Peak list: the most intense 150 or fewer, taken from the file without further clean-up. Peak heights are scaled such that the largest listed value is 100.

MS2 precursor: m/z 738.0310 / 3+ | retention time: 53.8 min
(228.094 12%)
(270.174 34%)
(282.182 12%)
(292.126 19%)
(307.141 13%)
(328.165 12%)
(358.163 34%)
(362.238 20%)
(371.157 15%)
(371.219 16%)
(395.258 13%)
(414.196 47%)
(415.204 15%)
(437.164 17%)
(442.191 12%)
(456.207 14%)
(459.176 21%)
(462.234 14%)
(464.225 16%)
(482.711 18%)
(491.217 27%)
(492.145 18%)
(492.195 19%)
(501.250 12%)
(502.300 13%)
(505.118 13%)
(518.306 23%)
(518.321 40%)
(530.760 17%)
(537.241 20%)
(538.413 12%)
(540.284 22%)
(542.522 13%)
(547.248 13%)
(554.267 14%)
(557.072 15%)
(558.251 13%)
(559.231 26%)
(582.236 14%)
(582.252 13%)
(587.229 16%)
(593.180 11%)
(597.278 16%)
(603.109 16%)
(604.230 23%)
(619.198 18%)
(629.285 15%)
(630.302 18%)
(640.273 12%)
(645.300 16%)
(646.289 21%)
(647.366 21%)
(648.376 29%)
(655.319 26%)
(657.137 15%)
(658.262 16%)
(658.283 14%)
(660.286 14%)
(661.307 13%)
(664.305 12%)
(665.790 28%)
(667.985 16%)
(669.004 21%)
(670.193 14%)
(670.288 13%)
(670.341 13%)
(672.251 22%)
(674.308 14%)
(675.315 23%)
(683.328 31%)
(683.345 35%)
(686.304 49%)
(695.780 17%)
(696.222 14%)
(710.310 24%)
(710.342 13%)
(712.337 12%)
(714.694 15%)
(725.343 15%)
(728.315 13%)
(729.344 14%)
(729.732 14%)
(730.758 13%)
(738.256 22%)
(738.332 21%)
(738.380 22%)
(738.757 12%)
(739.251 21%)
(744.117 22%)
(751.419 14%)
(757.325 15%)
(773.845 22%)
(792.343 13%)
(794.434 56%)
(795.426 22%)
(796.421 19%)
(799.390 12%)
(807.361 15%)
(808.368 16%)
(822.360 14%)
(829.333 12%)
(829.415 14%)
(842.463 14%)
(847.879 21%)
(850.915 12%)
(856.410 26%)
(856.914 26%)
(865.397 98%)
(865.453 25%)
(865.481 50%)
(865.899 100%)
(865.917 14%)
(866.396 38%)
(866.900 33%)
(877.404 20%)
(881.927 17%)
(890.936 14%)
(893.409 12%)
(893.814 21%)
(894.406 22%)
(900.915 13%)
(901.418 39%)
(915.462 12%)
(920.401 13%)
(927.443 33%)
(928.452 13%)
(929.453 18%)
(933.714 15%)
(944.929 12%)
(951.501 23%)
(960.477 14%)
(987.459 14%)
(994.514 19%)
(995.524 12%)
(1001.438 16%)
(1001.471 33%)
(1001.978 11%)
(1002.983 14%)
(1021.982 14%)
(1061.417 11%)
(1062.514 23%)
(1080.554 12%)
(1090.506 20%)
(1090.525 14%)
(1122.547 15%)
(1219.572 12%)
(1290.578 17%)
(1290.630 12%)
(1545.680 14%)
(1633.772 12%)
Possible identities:
- GIVDQSQQAYQEAFEISKK[Carbamyl] (prob. 30%)
- GIVDQSQQAYQEAFEISK[Carbamyl]K (prob. 10%)
- something else (prob. 60%)
Measured neutral mass: 2211.071 Da
Annotation (best match): 270.174 b3 | 518.321 y4 | 647.366 y5 | 710.342 b7-H2O | 794.434 y6 | 856.410 b8 | 865.481 y7 | 927.443 b9 | 928.452 b9 M+1 | 994.514 y8 | 995.524 y8 M+1 | 1002.983 b18-H2O++ | 1062.514 a10 | 1090.525 b10

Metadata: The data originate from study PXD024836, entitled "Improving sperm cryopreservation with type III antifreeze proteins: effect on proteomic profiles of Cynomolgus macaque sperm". Digest: trypsin. Spectra were acquired on timsTOF Pro.